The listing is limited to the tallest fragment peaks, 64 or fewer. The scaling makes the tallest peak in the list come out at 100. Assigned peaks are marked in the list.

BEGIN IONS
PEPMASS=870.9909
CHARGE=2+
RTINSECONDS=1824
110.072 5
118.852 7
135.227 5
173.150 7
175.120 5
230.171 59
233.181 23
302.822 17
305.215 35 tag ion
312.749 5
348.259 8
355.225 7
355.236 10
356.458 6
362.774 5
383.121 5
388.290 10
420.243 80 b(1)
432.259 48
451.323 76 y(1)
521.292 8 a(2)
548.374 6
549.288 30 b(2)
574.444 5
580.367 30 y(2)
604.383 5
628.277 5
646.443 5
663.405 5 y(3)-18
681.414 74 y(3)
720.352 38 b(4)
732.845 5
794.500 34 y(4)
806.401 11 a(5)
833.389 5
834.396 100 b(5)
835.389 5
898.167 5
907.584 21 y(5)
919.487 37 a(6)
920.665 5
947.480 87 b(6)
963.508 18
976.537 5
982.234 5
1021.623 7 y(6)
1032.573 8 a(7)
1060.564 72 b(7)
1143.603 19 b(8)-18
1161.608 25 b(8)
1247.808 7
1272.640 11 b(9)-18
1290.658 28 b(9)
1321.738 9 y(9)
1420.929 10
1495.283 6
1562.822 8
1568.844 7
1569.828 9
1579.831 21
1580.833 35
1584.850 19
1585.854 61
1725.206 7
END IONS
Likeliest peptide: [+304.2071]-DEGNNLLTEK[+304.2071]
Estimated probability: 99%
Competing matches: n/a
Mods: a TMTpro tag on the N-terminus and a TMTpro tag on K10; Precursor error: +7.0 ppm; Protein match: SPARC (Sparc, P07214); Residues: 181-190; Neutral mass: 1739.967 Da

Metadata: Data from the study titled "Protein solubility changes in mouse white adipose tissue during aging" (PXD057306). organism=Mus musculus. The study examines how protein solubility (the insoluble proteome) changes in mouse white adipose tissue with aging. Soluble and insoluble tissue fractions were labeled with 18-plex TMT, pooled into one mix, and analyzed as a series of basic pH reverse phase fractions. The sample: run type: fraction series; material: white adipose tissue; fraction: basic pH reverse phase fraction 19. The sample was digested using trypsin. Spectra were acquired by HCD fragmentation; the instrument was Q Exactive HF.